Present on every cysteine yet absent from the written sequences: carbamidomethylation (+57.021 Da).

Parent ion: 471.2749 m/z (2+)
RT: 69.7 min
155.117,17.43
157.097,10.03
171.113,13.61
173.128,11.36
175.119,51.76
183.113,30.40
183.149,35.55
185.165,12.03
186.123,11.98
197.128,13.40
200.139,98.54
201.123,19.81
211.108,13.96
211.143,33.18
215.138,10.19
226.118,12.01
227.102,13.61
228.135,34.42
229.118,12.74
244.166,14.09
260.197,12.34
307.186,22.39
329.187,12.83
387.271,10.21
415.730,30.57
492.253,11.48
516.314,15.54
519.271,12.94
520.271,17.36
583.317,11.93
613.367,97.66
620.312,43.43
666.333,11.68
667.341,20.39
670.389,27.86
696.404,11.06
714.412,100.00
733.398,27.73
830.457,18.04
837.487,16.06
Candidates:
1) NITPELVR, 99%
Monoisotopic mass: 940.5342 Da
Intensity explained: 49%
Cleavages seen: 5 of 7
From protein: Lon protease (lon, O66605)
Measured neutral mass: 940.535 Da
Order not fixed by the main ion series: N1-I2, L6-V7
Explained peaks: y1 = 175.119 | internal IT-H2O = 197.128 | a2 = 200.139 | b2-NH3 = 211.108 | internal IT = 215.138 | internal PE = 227.102 | b2 = 228.135 | y5^2 = 307.186 | y3 = 387.271 | y4 = 516.314 | y5 = 613.367 | y6-H2O = 696.404 | y6 = 714.412

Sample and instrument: Sample organism: Aquifex aeolicus. Recorded for this sample: strain: VF5; material: cells; medium: SME mineral medium with thiosulfate under H2/CO2; time: late exponential phase; extract: total protein extract (5% SDS), S-Trap digestion. Proteolysis was carried out with trypsin. Precursors were fragmented using HCD; instrument: Q Exactive.